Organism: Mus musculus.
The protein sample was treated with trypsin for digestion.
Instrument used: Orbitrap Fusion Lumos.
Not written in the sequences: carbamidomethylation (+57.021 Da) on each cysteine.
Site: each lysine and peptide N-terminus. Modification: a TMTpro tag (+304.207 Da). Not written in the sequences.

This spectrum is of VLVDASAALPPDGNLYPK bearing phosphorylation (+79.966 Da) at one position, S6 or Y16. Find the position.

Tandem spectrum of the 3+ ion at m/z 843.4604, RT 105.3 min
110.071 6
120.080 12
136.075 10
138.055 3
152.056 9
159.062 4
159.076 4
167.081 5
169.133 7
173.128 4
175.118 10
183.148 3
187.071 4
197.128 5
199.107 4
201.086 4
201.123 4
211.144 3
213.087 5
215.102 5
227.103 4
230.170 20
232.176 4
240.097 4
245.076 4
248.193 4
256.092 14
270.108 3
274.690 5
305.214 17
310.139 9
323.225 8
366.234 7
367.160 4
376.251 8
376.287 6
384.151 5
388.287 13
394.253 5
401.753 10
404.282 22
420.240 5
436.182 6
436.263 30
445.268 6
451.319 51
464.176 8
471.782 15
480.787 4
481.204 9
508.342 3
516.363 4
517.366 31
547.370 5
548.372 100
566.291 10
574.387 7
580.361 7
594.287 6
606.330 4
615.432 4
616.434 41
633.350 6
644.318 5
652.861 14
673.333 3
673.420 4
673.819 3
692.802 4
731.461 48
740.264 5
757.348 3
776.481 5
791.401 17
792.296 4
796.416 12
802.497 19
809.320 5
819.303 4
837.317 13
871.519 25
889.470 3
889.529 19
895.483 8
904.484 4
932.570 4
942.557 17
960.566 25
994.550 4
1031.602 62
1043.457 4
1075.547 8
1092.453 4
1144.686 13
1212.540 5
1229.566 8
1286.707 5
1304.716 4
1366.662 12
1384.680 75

Judged by b7 at 960.566, b8 at 1031.602 and y9 at 1384.680, the fit is to Y16 and not to S6. Site = Y16; peptide = VLVDASAALPPDGNLY[Phospho]PK.

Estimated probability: 99%
Ions assigned:
451.319	y1
548.372	y2
274.690	y2++
791.401	y3
904.484	y4
1075.547	y6
644.318	y8++
1384.680	y9
404.282	b1
517.366	b2
616.434	b3
731.461	b4
802.497	b5
889.529	b6
960.566	b7
1031.602	b8
1144.686	b9
1366.662	y9-H2O
871.519	b6-H2O
942.557	b7-H2O
376.287	a1
932.570	a7
159.076	internal AS
183.148	internal LP-CO
187.071	internal DA
211.144	internal LP
213.087	internal PD
215.102	internal VD
270.108	internal PDG
310.139	internal PPD
367.160	internal PPDG
384.151	internal PDGN
481.204	internal PPDGN
594.287	internal PPDGNL
740.264	internal PDGNLY[Phospho]
136.075	immonium Y
305.214	cleaved tag